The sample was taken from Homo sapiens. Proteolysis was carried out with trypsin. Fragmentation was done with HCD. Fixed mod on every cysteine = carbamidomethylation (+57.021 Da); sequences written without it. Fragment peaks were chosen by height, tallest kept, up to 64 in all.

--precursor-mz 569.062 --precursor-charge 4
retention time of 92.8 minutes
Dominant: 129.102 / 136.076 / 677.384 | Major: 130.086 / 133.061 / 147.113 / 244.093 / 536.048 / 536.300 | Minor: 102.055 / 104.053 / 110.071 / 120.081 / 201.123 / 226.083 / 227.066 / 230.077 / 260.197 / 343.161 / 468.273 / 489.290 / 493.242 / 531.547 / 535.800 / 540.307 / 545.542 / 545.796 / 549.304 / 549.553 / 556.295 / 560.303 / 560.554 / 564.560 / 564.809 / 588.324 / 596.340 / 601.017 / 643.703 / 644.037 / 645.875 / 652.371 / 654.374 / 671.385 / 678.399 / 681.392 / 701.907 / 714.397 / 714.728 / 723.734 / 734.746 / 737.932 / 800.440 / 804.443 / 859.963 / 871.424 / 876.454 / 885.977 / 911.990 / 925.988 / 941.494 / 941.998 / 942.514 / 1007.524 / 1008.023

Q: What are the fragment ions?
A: 102.055 (immonium E), 129.102 (y1-H2O), 130.086 (y1-NH3), 136.076 (immonium Y), 147.113 (y1), 226.083 (b2-H2O), 227.066 (b2-NH3), 244.093 (b2), 260.197 (y2), 468.273 (y12^3+), 540.307 (y18^4+), 564.560 (prec-H2O^4+), 564.809 (prec-NH3^4+), 588.324 (y10^2+), 601.017 (y15^3+), 643.703 (y16^3+), 644.037 (y16^3+ 13C), 652.371 (y11^2+), 677.384 (y17^3+), 701.907 (y12^2+), 871.424 (b7), 876.454 (b15^2+), 925.988 (b16^2+), 1007.524 (b17^2+), 1008.023 (b17^2+ 13C)

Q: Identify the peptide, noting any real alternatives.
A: DQTQRLEVKERPDVGVYIK
How sure: very strong